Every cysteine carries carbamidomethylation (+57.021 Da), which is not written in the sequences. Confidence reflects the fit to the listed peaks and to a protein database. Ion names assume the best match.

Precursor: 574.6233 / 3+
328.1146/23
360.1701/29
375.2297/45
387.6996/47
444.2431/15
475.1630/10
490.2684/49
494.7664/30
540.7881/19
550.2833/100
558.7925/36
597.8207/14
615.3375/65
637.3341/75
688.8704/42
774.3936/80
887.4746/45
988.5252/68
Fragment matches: 490.2684 = y4 | 637.3341 = y5 | 774.3936 = y6 | 387.6996 = y6(2+) | 887.4746 = y7 | 444.2431 = y7(2+) | 988.5252 = y8 | 494.7664 = y8(2+) | 558.7925 = y9(2+) | 615.3375 = y10(2+) | 688.8704 = y11(2+) | 550.2833 = y9-NH3(2+) | 328.1146 = b3-H2O
Peptide: ESEFLQTLHFN[Deamidated]SLR - secure
Modifications: deamidation on N11
Elemental formula: C77H116N20O25
Calculated mass: 1720.8420 Da
Protein: ATP sulfurylase 1, chloroplastic (APS1, Q9LIK9)
Protein's organism: Arabidopsis thaliana
Order not fixed by the main ion series: E1-E3, N11-R14

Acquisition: The sample was taken from Arabidopsis thaliana. Experimental condition: material: rosette leaf, StrepTactin affinity eluate. The sample was digested using trypsin. Tandem mass spectra were obtained on Q Exactive.